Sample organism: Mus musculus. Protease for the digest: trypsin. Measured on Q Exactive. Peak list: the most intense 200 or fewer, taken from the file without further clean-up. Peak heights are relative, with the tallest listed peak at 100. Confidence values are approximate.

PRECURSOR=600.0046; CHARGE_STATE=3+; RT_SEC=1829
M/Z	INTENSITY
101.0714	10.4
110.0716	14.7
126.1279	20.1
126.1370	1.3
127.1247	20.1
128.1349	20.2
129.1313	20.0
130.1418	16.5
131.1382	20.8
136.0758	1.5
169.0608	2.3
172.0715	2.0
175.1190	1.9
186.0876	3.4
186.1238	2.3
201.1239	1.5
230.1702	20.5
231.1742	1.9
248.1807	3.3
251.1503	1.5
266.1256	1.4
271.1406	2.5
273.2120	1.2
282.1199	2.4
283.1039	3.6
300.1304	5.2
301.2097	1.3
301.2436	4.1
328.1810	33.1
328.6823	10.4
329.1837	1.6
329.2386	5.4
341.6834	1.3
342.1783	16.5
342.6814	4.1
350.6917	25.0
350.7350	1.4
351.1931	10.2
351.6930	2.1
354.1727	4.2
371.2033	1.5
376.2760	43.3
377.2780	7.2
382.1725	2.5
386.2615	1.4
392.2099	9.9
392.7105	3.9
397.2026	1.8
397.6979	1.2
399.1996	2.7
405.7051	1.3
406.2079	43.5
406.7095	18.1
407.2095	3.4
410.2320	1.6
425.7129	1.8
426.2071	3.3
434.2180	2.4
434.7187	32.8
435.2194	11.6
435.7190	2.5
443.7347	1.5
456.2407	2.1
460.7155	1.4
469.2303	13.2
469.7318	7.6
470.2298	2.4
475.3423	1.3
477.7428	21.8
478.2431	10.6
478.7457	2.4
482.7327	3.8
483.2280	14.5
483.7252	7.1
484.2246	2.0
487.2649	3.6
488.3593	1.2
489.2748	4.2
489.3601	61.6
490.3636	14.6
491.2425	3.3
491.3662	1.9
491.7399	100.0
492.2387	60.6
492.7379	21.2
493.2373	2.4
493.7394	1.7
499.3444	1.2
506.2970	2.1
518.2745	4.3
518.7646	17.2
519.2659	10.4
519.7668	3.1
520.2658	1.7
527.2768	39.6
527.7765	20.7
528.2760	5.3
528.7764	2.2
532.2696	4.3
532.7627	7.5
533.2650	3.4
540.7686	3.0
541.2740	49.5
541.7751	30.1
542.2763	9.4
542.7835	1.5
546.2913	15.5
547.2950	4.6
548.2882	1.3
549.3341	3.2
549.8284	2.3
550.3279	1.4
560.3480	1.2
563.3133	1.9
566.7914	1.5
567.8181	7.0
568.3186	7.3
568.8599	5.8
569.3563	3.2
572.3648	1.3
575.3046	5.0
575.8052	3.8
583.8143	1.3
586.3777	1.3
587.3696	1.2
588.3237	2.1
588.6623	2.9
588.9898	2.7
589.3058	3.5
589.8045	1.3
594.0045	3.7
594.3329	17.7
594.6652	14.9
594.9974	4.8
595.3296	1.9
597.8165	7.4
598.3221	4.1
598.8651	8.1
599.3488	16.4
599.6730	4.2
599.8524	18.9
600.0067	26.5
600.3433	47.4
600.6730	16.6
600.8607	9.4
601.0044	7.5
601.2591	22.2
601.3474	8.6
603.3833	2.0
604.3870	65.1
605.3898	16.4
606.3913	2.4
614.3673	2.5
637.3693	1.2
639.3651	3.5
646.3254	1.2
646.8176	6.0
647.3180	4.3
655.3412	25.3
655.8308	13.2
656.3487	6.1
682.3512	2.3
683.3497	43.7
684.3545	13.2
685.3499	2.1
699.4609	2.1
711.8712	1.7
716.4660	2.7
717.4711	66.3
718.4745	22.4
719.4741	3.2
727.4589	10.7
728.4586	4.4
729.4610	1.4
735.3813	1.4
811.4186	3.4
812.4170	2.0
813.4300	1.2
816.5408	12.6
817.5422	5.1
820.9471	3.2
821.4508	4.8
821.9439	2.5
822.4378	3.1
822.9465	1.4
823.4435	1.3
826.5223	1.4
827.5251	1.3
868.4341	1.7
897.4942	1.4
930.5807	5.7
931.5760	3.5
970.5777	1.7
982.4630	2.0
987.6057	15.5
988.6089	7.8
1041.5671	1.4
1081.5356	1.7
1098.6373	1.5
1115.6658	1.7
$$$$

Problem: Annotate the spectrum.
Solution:
* 376.2760 = y1
* 489.3601 = y2
* 604.3870 = y3
* 717.4711 = y4
* 816.5408 = y5
* 930.5807 = y6
* 987.6057 = y7
* 1115.6658 = y8
* 329.2386 = b1
* 489.2748 = b2
* 546.2913 = b3
* 683.3497 = b4
* 342.1783 = b4²⁺
* 406.2079 = b5²⁺
* 868.4341 = b6
* 434.7187 = b6²⁺
* 491.7399 = b7²⁺
* 1081.5356 = b8
* 541.2740 = b8²⁺
* 597.8165 = b9²⁺
* 711.8712 = b11²⁺
* 586.3777 = y3-H2O
* 699.4609 = y4-H2O
* 970.5777 = y7-NH3
* 1098.6373 = y8-NH3
* 549.3341 = y8-H2O²⁺
* 397.2026 = b5-H2O²⁺
* 397.6979 = b5-NH3²⁺
* 425.7129 = b6-H2O²⁺
* 426.2071 = b6-NH3²⁺
* 482.7327 = b7-H2O²⁺
* 483.2280 = b7-NH3²⁺
* 532.2696 = b8-H2O²⁺
* 532.7627 = b8-NH3²⁺
* 589.3058 = b9-NH3²⁺
* 646.3254 = b10-H2O²⁺
* 646.8176 = b10-NH3²⁺
* 301.2436 = a1
* 594.0045 = precursor-H2O³⁺
* 594.3329 = precursor-NH3³⁺
* 600.0067 = precursor³⁺
* 172.0715 = internal-GN
* 186.0876 = internal-QG
* 266.1256 = internal-HQ
* 271.1406 = internal-GNV
* 300.1304 = internal-QGN
* 399.1996 = internal-QGNV
* 101.0714 = Q immonium
* 110.0716 = H immonium
* 230.1702 = whole tag
* 126.1279 = reporter
* 127.1247 = reporter
* 128.1349 = reporter
* 129.1313 = reporter
* 130.1418 = reporter
* 131.1382 = reporter
* 231.1742 = whole tag+i
* 342.6814 = b4²⁺+i
* 377.2780 = y1+i
* 406.7095 = b5²⁺+i
* 407.2095 = b5²⁺+2i
* 435.2194 = b6²⁺+i
* 435.7190 = b6²⁺+2i
* 483.7252 = b7-NH3²⁺+i
* 484.2246 = b7-NH3²⁺+2i
* 490.3636 = y2+i
* 491.3662 = y2+2i
* 492.2387 = b7²⁺+i
* 492.7379 = b7²⁺+2i
* 493.2373 = b7²⁺+3i
* 533.2650 = b8-NH3²⁺+i
* 541.7751 = b8²⁺+i
* 542.2763 = b8²⁺+2i
* 547.2950 = b3+i
* 589.8045 = b9-NH3²⁺+i
* 594.6652 = precursor-NH3³⁺+i
* 594.9974 = precursor-NH3³⁺+2i
* 595.3296 = precursor-NH3³⁺+3i
* 598.3221 = b9²⁺+i
* 600.3433 = precursor³⁺+i
* 600.6730 = precursor³⁺+2i
* 601.0044 = precursor³⁺+3i
* 605.3898 = y3+i
* 606.3913 = y3+2i
* 647.3180 = b10-NH3²⁺+i
* 684.3545 = b4+i
* 718.4745 = y4+i
* 719.4741 = y4+2i
* 817.5422 = y5+i
* 931.5760 = y6+i
* 988.6089 = y7+i

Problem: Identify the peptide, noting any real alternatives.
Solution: (tmt)-VC(cam)GHQGNVLDIK(tmt) (0.99)